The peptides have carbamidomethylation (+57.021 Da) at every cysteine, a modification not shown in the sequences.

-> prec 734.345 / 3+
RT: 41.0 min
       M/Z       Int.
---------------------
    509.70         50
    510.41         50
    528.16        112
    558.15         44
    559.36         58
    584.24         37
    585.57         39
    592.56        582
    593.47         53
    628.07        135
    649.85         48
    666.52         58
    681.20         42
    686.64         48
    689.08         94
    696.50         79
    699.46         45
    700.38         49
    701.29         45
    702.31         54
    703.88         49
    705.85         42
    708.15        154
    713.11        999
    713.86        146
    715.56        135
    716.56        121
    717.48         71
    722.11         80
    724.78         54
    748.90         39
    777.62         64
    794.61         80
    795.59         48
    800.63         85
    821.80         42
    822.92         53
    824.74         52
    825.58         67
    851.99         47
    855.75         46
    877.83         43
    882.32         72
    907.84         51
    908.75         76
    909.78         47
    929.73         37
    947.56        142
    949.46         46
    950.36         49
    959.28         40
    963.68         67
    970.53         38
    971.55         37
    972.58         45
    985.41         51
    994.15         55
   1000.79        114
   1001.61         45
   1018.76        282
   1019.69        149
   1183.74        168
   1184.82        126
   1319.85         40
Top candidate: ITAVGDEGGFAPNFEWAYEK
Match confidence: confident
Modified residues: none; Molecular formula: C102H141N23O32; Theoretical neutral mass: 2200.0113 Da; Explained intensity: 38%; Bonds covered: 10 of 19; Observed mass: 2200.013 Da; Order taken from the database: I1-T2, A3-E7, P12-N13, A17-Y18, E19-K20
Fragment matches: 510.41 -> y4, 696.50 -> y5, 825.58 -> y6, 972.58 -> y7, 1183.74 -> y9, 592.56 -> y9(2+), 628.07 -> y10(2+), 994.15 -> y18(2+), 686.64 -> b7, 800.63 -> b9, 947.56 -> b10, 1018.76 -> b11, 689.08 -> b14(2+), 963.68 -> b18(2+), 715.56 -> a8, 1019.69 -> b11 isotope, 1184.82 -> y9 isotope

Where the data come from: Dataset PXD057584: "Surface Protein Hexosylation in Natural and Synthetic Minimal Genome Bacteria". Species listed for the study: Mycoplasmoides genitalium G37 and Mycoplasma mycoides subsp. capri str. GM12. The study tests whether the surface protein hexosylation system, which uses hexoses cleaved from exogenous oligosaccharides, is conserved in minimal-genome mycoplasmas, including the synthetic minimal bacterium JCVI-Syn3A. Membrane-enriched proteins were digested and analysed by LC-MS/MS to find hexosylated peptides and sites. Recorded for this sample: strain: JCVI-Syn3A; material: membrane-enriched cell fraction; genotype: synthetic minimal genome; medium: SP4 medium with 3 mg/mL maltose; time: stationary phase; extract: trypsin/Lys-C digest, C18 cleanup. Digestion was done with trypsin. For these measurements the instrument was LTQ Orbitrap Velos Pro. Low-resolution MS/MS; allow 0.5 m/z on fragment masses.